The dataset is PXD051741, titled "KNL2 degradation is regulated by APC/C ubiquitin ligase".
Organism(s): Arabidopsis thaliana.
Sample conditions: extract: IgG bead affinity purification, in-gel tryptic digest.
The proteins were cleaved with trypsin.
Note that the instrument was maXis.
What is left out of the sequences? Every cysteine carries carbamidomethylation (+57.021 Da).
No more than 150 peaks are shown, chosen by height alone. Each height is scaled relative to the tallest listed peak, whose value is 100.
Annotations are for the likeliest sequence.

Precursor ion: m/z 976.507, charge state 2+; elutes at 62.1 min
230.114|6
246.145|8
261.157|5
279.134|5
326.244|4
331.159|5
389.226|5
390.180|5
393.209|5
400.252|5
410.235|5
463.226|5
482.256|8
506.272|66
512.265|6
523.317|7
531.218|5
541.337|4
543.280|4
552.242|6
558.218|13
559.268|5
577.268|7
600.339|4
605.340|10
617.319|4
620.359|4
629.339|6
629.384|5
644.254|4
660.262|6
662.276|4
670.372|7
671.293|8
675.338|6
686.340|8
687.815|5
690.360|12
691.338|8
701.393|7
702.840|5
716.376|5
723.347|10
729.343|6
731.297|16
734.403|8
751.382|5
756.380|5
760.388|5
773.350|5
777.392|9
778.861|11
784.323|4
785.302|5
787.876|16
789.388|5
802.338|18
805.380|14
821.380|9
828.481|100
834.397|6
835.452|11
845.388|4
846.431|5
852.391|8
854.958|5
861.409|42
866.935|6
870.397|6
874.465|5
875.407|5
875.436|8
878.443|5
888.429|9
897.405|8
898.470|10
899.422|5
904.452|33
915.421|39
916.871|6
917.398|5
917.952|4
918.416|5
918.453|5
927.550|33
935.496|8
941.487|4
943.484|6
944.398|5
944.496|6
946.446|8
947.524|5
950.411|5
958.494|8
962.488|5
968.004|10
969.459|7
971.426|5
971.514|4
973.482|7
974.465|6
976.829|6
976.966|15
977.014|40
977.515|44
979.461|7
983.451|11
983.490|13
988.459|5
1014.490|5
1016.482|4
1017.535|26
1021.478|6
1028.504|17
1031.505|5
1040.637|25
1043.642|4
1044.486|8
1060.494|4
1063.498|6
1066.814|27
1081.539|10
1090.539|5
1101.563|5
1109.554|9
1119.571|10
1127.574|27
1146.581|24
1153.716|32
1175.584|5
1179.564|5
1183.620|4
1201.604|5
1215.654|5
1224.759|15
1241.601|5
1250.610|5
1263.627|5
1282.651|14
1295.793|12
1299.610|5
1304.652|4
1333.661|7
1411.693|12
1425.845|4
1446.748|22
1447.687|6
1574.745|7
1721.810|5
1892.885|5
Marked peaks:
b5-H2O	410.24
y4	506.27
b6-H2O	523.32
b6	541.34
y5	605.34
b7	670.37
y7-NH3	716.38
b10-CH4SO	941.49
y9	947.52
p-NH3++	968.00
y10-NH3	1017.54
b12-H2O	1201.60
y12	1282.65
y13	1411.69
b15	1446.75
Peptide call: GLGSLLETM[+15.9949]SLTGAVPSFR
Reliability: 60%
Measured neutral mass: 1950.999 Da